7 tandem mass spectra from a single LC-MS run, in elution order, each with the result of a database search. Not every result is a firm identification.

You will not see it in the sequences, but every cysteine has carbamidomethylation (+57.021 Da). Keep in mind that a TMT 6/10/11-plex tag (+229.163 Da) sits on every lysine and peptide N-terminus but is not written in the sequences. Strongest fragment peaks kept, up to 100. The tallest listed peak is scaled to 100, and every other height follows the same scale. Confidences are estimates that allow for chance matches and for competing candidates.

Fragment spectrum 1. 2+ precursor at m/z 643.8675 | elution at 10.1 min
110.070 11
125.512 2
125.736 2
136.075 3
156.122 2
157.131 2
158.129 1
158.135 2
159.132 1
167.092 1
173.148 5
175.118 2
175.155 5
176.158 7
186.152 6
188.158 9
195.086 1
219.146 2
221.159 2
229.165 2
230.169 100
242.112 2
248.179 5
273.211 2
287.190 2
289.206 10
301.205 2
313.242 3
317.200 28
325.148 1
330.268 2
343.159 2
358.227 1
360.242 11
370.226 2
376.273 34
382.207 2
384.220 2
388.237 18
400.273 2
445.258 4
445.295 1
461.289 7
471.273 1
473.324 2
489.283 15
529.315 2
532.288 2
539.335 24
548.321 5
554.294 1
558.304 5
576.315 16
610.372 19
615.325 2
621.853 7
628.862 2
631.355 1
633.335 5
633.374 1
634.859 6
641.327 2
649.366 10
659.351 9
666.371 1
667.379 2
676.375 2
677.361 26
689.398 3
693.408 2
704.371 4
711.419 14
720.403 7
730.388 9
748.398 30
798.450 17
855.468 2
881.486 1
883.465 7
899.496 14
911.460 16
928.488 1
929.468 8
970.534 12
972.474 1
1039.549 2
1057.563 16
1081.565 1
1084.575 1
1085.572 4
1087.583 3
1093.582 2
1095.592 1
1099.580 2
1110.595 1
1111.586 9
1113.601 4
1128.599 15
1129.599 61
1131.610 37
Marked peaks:
- 136.075: imm. Y
- 230.169: intact tag
- 289.206: a1
- 317.200: b1
- 360.242: a2
- 370.226: b2-H2O
- 376.273: y1
- 388.237: b2
- 461.289: a3
- 471.273: b3-H2O
- 489.283: b3
- 539.335: y2
- 548.321: a4
- 558.304: b4-H2O
- 576.315: b4
- 610.372: y3
- 634.859: precursor-H2O 2+
- 649.366: a5
- 659.351: b5-H2O
- 677.361: b5
- 693.408: y4-H2O
- 711.419: y4
- 720.403: a6
- 730.388: b6-H2O
- 748.398: b6
- 798.450: y5
- 881.486: y6-H2O
- 883.465: a7
- 899.496: y6
- 911.460: b7
- 970.534: y7
Top candidate: SATSTAYK, 0.99

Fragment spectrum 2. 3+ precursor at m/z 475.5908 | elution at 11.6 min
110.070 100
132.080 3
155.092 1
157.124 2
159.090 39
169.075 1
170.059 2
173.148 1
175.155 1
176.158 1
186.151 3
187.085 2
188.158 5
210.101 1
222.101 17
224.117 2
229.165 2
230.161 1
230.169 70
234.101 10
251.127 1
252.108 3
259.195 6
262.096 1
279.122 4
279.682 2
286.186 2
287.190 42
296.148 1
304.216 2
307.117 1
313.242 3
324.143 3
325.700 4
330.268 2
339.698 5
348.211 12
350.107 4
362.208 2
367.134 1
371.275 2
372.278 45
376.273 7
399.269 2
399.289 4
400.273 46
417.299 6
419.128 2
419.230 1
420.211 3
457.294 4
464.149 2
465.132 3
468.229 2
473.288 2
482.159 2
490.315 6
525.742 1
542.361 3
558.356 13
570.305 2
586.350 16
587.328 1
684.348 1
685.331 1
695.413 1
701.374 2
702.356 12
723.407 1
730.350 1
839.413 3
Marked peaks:
- 110.070: imm. H
- 159.090: imm. W
- 230.169: intact tag
- 259.195: a1
- 287.190: b1
- 296.148: internal WH-CO
- 324.143: internal WH
- 350.107: internal HN[Ammonia-loss]D
- 362.208: b4 2+
- 372.278: a2
- 376.273: y1
- 400.273: b2
- 420.211: y5 2+
- 464.149: internal HN[Ammonia-loss]DN
- 468.229: b6 2+
- 473.288: y2-NH3
- 490.315: y2
- 558.356: a3
- 586.350: b3
- 587.328: y3-H2O
- 684.348: y4-H2O
- 685.331: y4-NH3
- 695.413: a4
- 702.356: y4
- 723.407: b4
- 839.413: y5
Top candidate: GIWHN[Ammonia-loss]DNK, 0.60; or something unlisted, 0.40

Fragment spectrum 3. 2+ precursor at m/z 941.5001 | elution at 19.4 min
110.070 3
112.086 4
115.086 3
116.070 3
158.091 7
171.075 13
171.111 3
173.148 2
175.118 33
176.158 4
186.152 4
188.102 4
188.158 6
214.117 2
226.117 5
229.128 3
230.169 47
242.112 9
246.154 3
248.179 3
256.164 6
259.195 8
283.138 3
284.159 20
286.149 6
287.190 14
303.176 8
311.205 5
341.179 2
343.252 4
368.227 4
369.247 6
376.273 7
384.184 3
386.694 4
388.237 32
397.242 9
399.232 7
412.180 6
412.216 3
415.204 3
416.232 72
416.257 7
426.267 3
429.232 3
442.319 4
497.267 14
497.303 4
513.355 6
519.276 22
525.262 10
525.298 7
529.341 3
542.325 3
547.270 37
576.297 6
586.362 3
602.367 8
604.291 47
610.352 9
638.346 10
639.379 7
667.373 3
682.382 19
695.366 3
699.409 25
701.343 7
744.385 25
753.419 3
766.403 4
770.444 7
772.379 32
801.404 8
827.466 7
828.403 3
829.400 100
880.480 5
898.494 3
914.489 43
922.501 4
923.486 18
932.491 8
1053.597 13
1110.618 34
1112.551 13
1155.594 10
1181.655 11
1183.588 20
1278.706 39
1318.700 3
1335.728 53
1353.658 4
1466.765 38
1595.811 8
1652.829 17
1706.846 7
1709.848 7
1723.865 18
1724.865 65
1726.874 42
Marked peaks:
- 112.086: imm. R-NH3
- 158.091: y1-NH3
- 171.075: internal P[Oxidation]G
- 171.111: internal GI
- 175.118: y1
- 226.117: internal GPA
- 229.128: y2-NH3
- 230.169: intact tag
- 242.112: internal P[Oxidation]GA
- 246.154: y2
- 259.195: a1
- 283.138: internal GPAG
- 284.159: internal GIP[Oxidation]
- 286.149: y3-NH3
- 287.190: b1
- 303.176: y3
- 341.179: internal GIP[Oxidation]G
- 388.237: a2
- 397.242: internal P[Oxidation]GLL
- 399.232: y4-NH3
- 412.180: internal P[Oxidation]GAP[Oxidation]G
- 416.232: b2
- 416.257: y4
- 519.276: a3
- 525.262: internal P[Oxidation]GAP[Oxidation]GL
- 525.298: internal P[Oxidation]GLLGA
- 529.341: y5
- 547.270: b3
- 576.297: a4
- 586.362: y6
- 604.291: b4
- 682.382: y7-NH3
- 699.409: y7
- 701.343: b5
- 744.385: a6
- 753.419: y8-NH3
- 770.444: y8
- 772.379: b6
- 801.404: a7
- 827.466: y9
- 829.400: b7
- 923.486: y10-NH3
- 932.491: precursor-H2O 2+
- 1053.597: y11
- 1110.618: y12
- 1112.551: b10
- 1155.594: a11
- 1181.655: y13
- 1183.588: b11
- 1278.706: y14
- 1318.700: y15-NH3
- 1335.728: y15
- 1353.658: b13
- 1595.811: y17
Top candidate: GEMGPAGIP[Oxidation]GAP[Oxidation]GLLGAR, 0.35; or GEMGPAGIP[Oxidation]GAP[Oxidation]GLIGAR, 0.35; or something unlisted, 0.30
The sequence fits with Ile and with Leu.

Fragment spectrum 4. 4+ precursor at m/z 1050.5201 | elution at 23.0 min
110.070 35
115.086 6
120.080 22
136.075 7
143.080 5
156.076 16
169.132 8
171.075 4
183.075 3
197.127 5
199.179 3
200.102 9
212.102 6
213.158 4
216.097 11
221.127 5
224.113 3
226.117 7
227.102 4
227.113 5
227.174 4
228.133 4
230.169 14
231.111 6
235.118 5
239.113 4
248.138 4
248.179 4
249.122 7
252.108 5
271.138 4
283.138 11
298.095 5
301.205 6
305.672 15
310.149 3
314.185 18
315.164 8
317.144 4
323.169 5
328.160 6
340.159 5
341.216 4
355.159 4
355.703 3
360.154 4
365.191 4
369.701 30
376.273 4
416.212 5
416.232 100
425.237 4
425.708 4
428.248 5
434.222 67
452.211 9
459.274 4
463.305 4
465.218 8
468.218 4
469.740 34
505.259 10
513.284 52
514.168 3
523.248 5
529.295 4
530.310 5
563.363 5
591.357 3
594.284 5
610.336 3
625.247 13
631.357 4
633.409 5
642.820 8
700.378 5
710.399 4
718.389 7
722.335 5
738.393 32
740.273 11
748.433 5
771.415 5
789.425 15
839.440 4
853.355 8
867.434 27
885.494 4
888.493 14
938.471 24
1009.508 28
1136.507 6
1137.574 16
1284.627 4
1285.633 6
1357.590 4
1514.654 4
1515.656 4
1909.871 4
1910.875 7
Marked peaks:
- 110.070: imm. H
- 120.080: imm. F
- 230.169: intact tag
- 376.273: y1
- 459.274: b3
- 463.305: y2
- 530.310: b4
- 631.357: b5
- 633.409: y4
- 700.378: b6-H2O
- 718.389: b6
- 748.433: y5
- 771.415: b7-H2O
- 789.425: b7
- 885.494: y6
- 888.493: b8
Top candidate: SAAATSAVPAPNQQPEVFCNQIFINNEWHDAVSK, 0.90

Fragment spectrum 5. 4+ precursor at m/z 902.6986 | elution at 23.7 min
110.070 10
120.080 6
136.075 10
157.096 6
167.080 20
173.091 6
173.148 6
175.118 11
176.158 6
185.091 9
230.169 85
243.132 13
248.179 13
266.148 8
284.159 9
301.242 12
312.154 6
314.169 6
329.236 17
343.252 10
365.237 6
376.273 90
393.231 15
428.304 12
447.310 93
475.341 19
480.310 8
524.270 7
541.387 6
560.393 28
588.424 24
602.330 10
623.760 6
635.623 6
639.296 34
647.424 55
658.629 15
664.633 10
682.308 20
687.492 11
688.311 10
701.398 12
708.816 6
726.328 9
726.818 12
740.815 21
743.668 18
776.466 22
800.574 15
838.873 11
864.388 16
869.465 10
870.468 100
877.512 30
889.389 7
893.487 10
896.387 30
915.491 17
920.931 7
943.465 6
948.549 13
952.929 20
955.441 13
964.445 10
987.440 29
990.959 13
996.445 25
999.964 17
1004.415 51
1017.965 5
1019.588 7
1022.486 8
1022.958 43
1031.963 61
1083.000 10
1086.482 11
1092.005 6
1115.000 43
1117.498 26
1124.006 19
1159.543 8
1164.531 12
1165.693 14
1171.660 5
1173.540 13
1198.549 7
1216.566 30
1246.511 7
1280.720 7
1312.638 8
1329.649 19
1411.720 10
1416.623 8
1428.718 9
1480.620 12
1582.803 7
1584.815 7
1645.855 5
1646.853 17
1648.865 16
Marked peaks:
- 110.070: imm. H
- 157.096: internal PS-CO
- 167.080: internal PS-H2O
- 173.091: internal AT
- 185.091: internal PS
- 230.169: intact tag
- 243.132: internal LE
- 266.148: internal PSV-H2O
- 284.159: internal PSV
- 312.154: internal PVD
- 314.169: internal LEA
- 343.252: b1
- 376.273: y1
- 447.310: y2
- 480.310: b2
- 560.393: y3
- 623.760: b8 2+
- 635.623: b14 3+
- 647.424: y4
- 664.633: b15 3+
- 688.311: b16 3+
- 740.815: b10 2+
- 776.466: y5
- 838.873: b12 2+
- 877.512: y6
- 896.387: b13 2+
- 948.549: y7
- 952.929: b14 2+
- 987.440: b15-H2O 2+
- 996.445: b15 2+
- 1019.588: y8
- 1022.486: b7-CH4SO
- 1022.958: b16-H2O 2+
- 1031.963: b16 2+
- 1086.482: b7
- 1115.000: b18-H2O 2+
- 1124.006: b18 2+
- 1164.531: b19-H2O 2+
- 1173.540: b19 2+
- 1246.511: b8
- 1416.623: b10-CH4SO
- 1480.620: b10
Top candidate: IHSM[Oxidation]CPDCPHPVDLSAPSVLEAATESLAK selected as M+1, 0.85; or IHSMCP[Oxidation]DCPHPVDLSAPSVLEAATESLAK selected as M+1, 0.15
Too few site-determining ions to place the modification firmly.

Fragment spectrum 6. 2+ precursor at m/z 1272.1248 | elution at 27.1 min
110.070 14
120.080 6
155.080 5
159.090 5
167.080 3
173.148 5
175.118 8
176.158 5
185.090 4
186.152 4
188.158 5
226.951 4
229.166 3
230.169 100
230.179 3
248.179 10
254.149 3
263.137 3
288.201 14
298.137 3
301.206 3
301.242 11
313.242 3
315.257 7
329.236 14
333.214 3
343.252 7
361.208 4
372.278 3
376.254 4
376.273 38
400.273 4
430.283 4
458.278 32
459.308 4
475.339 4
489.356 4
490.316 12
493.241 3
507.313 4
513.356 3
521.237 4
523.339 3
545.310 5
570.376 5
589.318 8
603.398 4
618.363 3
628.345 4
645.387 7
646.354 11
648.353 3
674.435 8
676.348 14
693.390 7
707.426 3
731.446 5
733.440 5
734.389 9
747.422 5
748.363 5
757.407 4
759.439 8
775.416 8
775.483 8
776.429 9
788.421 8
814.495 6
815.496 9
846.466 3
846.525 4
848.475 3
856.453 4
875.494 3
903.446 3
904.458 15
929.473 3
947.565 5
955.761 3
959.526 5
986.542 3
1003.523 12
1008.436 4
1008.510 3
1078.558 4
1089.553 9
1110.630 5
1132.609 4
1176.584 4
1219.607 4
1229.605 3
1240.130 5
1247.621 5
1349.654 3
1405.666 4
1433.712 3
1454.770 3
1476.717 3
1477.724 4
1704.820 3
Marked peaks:
- 159.090: imm. W
- 230.169: intact tag
- 301.242: a1
- 329.236: b1
- 376.273: y1
- 430.283: a2
- 458.278: b2
- 507.313: y2
- 589.318: b3
- 648.353: a4
- 676.348: b4
- 693.390: y3
- 747.422: a5
- 757.407: b5-H2O
- 775.416: b5
- 776.429: y4-CH4SO
- 875.494: y5-CH4SO
- 904.458: b6
- 1003.523: b7
- 1219.607: b9
- 1240.130: precursor-CH4SO 2+
- 1405.666: b11
- 1476.717: y11-CH4SO
- 1477.724: y11-CH4SO iso1
Top candidate: VEMSVEVSEEGAQVM[Oxidation]WMK, 0.99

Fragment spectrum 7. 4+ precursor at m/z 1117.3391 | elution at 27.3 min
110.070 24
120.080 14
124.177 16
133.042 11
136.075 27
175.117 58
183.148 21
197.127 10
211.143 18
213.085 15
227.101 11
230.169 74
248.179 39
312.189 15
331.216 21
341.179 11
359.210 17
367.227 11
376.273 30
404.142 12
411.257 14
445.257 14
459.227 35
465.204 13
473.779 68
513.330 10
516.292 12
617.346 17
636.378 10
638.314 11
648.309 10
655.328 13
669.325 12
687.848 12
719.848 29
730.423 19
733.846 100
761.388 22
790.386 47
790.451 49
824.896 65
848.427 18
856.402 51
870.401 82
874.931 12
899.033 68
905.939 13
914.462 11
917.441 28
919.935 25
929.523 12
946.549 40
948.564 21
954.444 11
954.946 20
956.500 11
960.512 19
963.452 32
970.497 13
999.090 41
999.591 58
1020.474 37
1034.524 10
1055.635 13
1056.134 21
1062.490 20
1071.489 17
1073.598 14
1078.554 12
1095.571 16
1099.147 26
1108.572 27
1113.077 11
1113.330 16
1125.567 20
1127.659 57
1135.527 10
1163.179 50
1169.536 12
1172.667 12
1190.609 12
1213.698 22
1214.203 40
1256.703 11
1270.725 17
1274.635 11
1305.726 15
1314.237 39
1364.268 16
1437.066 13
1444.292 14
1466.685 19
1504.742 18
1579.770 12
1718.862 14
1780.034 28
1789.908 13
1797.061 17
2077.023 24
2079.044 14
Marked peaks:
- 133.042: imm. C(cam)
- 136.075: imm. Y
- 175.117: y1
- 183.148: internal PI-CO
- 197.127: internal VP
- 211.143: internal PI
- 230.169: intact tag
- 312.189: internal PIT
- 331.216: a1
- 359.210: b1
- 411.257: internal ITVP
- 459.227: b6 2+
- 473.779: y9 2+
- 636.378: y6
- 669.325: b10 2+
- 733.846: b11 2+
- 790.386: b12 2+
- 790.451: y8
- 870.401: b13 2+
- 899.033: y17 2+
- 917.441: b6
- 919.935: b14 2+
- 929.523: y9-NH3
- 946.549: y9
- 948.564: y18 2+
- 954.444: b15-H2O 2+
- 954.946: b15-NH3 2+
- 963.452: b15 2+
- 999.090: y19 2+
- 999.591: y19 2+ iso1
- 1020.474: b16 2+
- 1055.635: y20 2+
- 1056.134: y20 2+ iso1
- 1062.490: b17-NH3 2+
- 1099.147: y21 2+
- 1127.659: y22 2+
- 1163.179: y23 2+
- 1169.536: b20-H2O 2+
- 1213.698: y24 2+
- 1214.203: y24 2+ iso1
- 1256.703: y12-NH3
- 1270.725: y25 2+
- 1305.726: y26-NH3 2+
- 1314.237: y26 2+
- 1466.685: b11
- 1579.770: b12
- 1780.034: y17-NH3
- 1797.061: y17
Top candidate: EASREDVGTYELCVSNTAGSITVPITVIVLDRPGPPGPIR selected as M+1, 0.95

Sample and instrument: Proteins were subjected to digestion with trypsin. Fragmentation mode: HCD.